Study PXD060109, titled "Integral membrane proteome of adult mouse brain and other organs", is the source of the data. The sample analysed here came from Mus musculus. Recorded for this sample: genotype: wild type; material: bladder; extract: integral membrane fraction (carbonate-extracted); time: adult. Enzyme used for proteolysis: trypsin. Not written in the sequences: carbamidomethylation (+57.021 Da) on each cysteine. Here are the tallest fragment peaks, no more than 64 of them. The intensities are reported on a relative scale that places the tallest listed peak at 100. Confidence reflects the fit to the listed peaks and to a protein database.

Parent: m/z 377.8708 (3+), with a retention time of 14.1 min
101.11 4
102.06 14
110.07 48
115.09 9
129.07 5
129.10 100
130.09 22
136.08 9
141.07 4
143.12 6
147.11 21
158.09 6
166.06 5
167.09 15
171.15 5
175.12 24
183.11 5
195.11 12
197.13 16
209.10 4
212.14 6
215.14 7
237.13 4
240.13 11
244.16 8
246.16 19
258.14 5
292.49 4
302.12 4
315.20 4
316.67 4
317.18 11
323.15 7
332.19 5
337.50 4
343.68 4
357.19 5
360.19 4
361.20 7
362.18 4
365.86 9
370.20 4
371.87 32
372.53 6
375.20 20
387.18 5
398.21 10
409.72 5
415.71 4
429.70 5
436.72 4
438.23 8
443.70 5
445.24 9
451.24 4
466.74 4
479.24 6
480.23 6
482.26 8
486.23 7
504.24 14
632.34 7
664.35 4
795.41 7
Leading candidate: ELKEKEEAR
Est. probability: 0.85
Could also be: EIKEKEEAR, 0.10
I/L variants: identical fragment masses.
Modified residues: none
Chemical formula: C47H82N14O18
Monoisotopic mass: 1130.5932 Da
Intensity explained: 30%
Cleavages seen: 6 of 8
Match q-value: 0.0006
Order not shown by the fragments: E1-L2, K3-E4
Assignments (first sequence): 101.11 is imm. K; 102.06 is a1; 158.09 is y1-NH3; 175.12 is y1; 215.14 is a2; 246.16 is y2; 316.67 is y5++; 357.19 is y3-H2O; 370.20 is b6-H2O++; 371.87 is prec-H2O+++; 375.20 is y3; 436.72 is y7-NH3++; 445.24 is y7++; 479.24 is b8++; 482.26 is b4-H2O; 486.23 is y4-H2O; 504.24 is y4; 632.34 is y5